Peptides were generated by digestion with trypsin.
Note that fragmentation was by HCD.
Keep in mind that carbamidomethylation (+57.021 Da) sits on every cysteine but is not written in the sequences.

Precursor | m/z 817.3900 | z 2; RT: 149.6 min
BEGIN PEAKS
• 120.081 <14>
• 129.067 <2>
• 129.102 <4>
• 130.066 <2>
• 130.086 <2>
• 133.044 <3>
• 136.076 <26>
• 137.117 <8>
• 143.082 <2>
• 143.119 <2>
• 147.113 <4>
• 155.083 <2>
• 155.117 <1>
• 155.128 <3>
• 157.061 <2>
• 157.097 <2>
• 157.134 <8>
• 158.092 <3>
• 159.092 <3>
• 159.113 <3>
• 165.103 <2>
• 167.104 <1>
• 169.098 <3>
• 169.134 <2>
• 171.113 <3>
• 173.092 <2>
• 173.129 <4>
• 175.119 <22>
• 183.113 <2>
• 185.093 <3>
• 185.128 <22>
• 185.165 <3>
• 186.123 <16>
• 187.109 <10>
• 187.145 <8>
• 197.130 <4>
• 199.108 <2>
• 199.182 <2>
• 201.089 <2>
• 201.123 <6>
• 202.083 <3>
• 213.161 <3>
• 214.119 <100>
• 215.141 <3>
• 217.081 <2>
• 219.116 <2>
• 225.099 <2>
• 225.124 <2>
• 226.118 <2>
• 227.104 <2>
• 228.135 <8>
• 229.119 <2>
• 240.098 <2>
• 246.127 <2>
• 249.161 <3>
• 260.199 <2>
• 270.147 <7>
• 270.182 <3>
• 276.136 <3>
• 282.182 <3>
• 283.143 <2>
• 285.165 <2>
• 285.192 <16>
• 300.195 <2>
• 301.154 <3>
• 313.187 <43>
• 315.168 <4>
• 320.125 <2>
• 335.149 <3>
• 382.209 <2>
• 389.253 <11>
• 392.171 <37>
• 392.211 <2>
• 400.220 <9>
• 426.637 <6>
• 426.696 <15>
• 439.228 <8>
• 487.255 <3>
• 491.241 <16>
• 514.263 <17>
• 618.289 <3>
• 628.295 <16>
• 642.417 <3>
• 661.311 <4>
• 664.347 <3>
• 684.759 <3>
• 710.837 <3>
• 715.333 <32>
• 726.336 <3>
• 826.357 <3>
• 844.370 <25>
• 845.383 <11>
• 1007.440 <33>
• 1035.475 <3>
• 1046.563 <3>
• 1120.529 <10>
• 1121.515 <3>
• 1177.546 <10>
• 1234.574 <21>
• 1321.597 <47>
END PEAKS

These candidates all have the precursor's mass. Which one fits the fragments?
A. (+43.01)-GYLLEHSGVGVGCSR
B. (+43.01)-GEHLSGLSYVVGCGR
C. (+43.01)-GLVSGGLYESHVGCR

It's C: (+43.01)-GLVSGGLYESHVGCR. Count of matched b and y ions: 1 for A, 2 for B and 17 for C.

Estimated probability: 99%
Marked peaks: 175.119: y1, 335.149: y2, 392.171: y3, 491.241: y4, 628.295: y5, 715.333: y6, 844.370: y7, 1007.440: y8, 1120.529: y9, 1177.546: y10, 1234.574: y11, 1321.597: y12, 710.837: y13^2+, 214.119: b2, 313.187: b3, 400.220: b4, 514.263: b6, 158.092: y1-NH3, 826.357: y7-H2O, 382.209: b4-H2O, 439.228: b5-H2O, 186.123: a2, 285.192: a3, 129.102: int. VG-CO, 143.119: int. GL-CO, 157.097: int. VG, 159.113: int. VS-CO, 169.098: int. VS-H2O, 171.113: int. GL, 185.165: int. LV-CO, 187.109: int. VS, 202.083: int. SGG, 213.161: int. LV, 217.081: int. ES, 225.099: int. SH, 228.135: int. GGL, 282.182: int. LVS-H2O, 300.195: int. LVS, 315.168: int. SGGL, 133.044: immonium C(cam), 136.076: immonium Y